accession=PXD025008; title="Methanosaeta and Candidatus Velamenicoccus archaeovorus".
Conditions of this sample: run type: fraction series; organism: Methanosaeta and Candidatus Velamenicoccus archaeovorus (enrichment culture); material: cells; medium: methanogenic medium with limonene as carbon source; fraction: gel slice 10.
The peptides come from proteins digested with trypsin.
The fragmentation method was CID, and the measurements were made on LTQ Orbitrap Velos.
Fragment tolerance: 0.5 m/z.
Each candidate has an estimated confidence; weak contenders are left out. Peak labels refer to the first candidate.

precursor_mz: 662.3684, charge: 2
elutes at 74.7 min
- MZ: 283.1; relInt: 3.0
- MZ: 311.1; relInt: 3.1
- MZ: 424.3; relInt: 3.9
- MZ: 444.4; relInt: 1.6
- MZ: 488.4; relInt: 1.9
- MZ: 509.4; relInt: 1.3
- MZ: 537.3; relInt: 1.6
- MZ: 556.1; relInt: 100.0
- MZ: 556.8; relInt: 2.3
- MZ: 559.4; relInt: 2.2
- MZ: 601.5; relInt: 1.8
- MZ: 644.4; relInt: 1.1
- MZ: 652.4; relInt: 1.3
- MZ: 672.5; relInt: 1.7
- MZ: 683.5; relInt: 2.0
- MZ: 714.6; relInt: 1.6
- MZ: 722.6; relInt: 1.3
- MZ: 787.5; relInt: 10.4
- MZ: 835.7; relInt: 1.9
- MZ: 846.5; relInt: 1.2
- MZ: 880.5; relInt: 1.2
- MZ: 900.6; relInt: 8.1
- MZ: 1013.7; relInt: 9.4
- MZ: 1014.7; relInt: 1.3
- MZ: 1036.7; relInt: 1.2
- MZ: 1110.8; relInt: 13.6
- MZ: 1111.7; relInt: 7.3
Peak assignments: 444.4: y4, 559.4: y5 +D, 787.5: y7 +DL, 900.6: y8 +I, 1013.7: y9 +L, 311.1: b2 +YF, 424.3: b3 +L, 652.4: b5 +ID, 880.5: b7 +LD, 283.1: a2, 1014.7: y9 13C
Peptide call: YFLIDLDGVIR (prob. 0.99)
Modifications: none | Molecular formula: C63H98N14O17 | Calculated mass: 1322.7234 Da | Error: -0.9 ppm | Explained intensity: 24% | Bonds covered: 6 of 10 | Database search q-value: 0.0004 | Observed mass: 1322.722 Da | Stretches of unproven order: Y1-F2, G8-R11